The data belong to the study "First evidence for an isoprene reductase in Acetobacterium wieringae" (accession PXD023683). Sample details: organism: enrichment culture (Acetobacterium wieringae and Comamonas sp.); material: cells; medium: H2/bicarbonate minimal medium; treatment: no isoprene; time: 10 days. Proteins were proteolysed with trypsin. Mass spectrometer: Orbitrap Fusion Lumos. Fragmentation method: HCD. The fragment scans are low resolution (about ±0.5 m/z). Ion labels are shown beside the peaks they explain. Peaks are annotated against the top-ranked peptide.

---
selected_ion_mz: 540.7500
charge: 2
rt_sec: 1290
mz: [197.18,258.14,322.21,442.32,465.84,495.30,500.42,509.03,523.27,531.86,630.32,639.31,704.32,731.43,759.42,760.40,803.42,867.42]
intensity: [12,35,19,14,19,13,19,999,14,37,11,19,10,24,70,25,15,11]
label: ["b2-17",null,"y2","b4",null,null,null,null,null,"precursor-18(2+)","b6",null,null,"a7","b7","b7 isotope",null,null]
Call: GRVEGMEM(+15.99)R - 90%
Modified residues: oxidation on M8; Elemental formula: C41H73N15O15S2; Intensity explained: 16%; Bond coverage: 3 of 8; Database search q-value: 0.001; Order not shown by the fragments: G1-E4, G5-M6, M8-R9